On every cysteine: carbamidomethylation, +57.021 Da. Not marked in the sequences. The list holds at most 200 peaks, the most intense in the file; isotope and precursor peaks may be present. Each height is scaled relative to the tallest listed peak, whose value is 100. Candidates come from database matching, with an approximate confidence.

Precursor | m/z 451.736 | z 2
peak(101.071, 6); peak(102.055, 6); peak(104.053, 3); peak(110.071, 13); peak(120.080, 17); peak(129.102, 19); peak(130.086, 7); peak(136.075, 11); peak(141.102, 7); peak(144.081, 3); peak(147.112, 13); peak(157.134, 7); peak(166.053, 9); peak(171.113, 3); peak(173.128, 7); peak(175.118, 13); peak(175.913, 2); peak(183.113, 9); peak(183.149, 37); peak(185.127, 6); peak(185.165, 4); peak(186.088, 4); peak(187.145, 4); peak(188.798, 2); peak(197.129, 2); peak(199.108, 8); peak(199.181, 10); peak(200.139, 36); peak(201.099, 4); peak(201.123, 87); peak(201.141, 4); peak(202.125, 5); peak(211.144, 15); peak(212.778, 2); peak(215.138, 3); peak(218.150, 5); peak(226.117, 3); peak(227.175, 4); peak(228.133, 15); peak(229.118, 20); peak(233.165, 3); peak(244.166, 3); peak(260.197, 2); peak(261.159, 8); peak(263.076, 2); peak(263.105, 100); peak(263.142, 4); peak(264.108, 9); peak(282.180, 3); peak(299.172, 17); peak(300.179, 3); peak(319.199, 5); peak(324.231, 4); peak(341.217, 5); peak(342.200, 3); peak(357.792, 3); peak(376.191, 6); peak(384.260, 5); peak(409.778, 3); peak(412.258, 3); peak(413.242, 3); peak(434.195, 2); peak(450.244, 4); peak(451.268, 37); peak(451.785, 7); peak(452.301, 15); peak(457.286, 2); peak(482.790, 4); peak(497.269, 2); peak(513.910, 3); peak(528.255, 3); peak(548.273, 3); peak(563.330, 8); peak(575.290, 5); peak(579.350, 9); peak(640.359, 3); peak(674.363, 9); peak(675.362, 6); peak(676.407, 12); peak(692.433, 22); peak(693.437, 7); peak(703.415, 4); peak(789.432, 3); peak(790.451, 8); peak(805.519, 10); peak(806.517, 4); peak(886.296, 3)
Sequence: DIIANLPM[+15.9949]
Estimated probability: 0.99
Mods: oxidation on M8
Matched intensity: 36%
Cleavages seen: 6 of 7
Measured neutral mass: 901.457 Da
Annotated peaks: y1-CH4SO = 102.055 | M immonium = 104.053 | y1 = 166.053 | y2-CH4SO = 199.108 | a2 = 201.123 | a2 isotope = 202.125 | b2 = 229.118 | y2 = 263.105 | y2 isotope = 264.108 | internal-IAN = 299.172 | b3 = 342.200 | y3 = 376.191 | internal-IIAN = 412.258 | b4 = 413.242 | y5-CH4SO = 497.269 | b6 = 640.359 | y6 = 674.363 | y6 isotope = 675.362

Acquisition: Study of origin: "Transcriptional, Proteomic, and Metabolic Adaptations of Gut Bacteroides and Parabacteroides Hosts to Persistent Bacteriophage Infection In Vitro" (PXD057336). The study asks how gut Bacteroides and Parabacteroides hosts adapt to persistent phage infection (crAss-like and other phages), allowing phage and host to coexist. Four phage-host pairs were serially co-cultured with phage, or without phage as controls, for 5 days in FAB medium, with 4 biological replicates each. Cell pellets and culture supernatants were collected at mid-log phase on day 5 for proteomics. The enzyme used for digestion was trypsin. Fragment spectra were generated by HCD and measured on Orbitrap Exploris 480.